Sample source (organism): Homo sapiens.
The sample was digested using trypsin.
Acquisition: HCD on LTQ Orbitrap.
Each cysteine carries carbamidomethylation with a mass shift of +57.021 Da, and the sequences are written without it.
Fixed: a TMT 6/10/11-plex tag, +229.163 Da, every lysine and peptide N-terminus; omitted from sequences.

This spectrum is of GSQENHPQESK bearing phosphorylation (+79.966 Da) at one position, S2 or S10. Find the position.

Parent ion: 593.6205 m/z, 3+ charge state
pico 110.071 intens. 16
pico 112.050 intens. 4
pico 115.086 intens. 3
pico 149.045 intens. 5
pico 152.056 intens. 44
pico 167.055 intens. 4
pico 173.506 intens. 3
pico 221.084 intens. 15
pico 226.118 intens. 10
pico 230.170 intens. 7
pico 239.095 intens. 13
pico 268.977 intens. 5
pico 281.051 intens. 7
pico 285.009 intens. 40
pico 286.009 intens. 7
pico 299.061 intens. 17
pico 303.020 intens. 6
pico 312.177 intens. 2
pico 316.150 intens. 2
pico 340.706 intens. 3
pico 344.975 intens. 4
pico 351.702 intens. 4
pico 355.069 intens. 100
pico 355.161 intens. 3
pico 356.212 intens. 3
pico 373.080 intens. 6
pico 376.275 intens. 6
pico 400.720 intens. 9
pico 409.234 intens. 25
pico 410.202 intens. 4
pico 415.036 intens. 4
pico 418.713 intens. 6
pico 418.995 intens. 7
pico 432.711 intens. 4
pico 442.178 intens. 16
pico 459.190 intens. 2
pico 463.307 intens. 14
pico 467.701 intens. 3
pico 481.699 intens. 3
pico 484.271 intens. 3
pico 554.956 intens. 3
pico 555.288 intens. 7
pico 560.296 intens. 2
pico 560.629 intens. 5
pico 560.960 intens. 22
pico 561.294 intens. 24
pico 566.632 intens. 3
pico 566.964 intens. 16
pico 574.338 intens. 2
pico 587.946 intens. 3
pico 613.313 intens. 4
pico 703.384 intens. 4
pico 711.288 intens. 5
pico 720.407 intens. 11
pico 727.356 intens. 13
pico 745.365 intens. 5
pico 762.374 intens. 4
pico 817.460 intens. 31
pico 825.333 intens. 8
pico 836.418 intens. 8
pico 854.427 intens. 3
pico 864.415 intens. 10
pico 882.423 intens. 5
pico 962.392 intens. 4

Ion(s) y5^2+ at 409.234, y2 at 463.307 and y5 at 817.460: match for S2, no match for S10. Answer: S2 (GS[Phospho]QENHPQESK).

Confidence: very high
Fragment annotation: 817.460: y5; 409.234: y5^2+; 561.294: precursor-H3PO4^3+ isotope; 560.960: precursor-H3PO4^3+; 110.071: imm. H; 463.307: y2; 727.356: b5-H3PO4; 720.407: y4; 864.415: b6-H3PO4; 400.720: y5-NH3^2+; 825.333: b5; 230.170: intact tag; 376.275: y1; 711.288: b4; 703.384: y4-NH3; 351.702: y4-H2O^2+; 962.392: b6; 432.711: b6-H3PO4^2+; 613.313: b4-H3PO4; 356.212: b2-H3PO4; 484.271: b3-H3PO4; 481.699: b6^2+; 355.161: int(PQE); 587.946: precursor-NH3^3+; 574.338: y3-H2O